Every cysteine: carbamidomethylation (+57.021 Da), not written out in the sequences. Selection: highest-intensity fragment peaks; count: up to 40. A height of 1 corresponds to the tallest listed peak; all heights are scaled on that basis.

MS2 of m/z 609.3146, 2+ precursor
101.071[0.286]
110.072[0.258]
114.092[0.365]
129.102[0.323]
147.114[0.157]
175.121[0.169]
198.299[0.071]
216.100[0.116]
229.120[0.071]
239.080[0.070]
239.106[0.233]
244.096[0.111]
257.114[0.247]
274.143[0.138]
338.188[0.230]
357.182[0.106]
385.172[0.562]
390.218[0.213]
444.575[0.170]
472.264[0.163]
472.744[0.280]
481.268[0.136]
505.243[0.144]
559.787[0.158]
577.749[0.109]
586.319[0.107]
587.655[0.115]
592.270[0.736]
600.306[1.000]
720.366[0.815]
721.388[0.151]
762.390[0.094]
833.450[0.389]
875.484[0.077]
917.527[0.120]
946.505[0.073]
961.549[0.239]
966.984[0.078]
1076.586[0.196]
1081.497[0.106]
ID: (ac)-VDQLKSDQSR - confident
PTMs: acetylation on the N-terminus | Elemental formula: C49H84N16O20 | Mass error: +8.1 ppm | Share of listed intensity explained: 60% | Bond coverage: 6 of 9 | Protein: Keratin, type II cytoskeletal 1 (KRT1, P04264) | Species: Homo sapiens | Precursor neutral mass: 1216.615 Da
Ion assignments:
101.071[0.286] = imm. Q
110.072[0.258] = ?
114.092[0.365] = a1
129.102[0.323] = ?
147.114[0.157] = ?
175.121[0.169] = y1
198.299[0.071] = ?
216.100[0.116] = int(QS)
229.120[0.071] = a2
239.080[0.070] = ?
239.106[0.233] = b2-H2O
244.096[0.111] = ?
257.114[0.247] = b2
274.143[0.138] = ?
338.188[0.230] = ?
357.182[0.106] = a3
385.172[0.562] = b3
390.218[0.213] = ?
444.575[0.170] = ?
472.264[0.163] = ?
472.744[0.280] = y8-NH3(2+)
481.268[0.136] = ?
505.243[0.144] = y4
559.787[0.158] = ?
577.749[0.109] = ?
586.319[0.107] = ?
587.655[0.115] = ?
592.270[0.736] = y5
600.306[1.000] = precursor-H2O(2+)
720.366[0.815] = y6
721.388[0.151] = ?
762.390[0.094] = ?
833.450[0.389] = y7
875.484[0.077] = ?
917.527[0.120] = ?
946.505[0.073] = ?
961.549[0.239] = ?
966.984[0.078] = ?
1076.586[0.196] = ?
1081.497[0.106] = ?

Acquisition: This one is from Homo sapiens. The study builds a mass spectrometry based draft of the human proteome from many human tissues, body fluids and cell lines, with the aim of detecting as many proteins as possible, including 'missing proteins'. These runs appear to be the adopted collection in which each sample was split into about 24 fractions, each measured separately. The protease here was trypsin. Note that fragmentation was by HCD.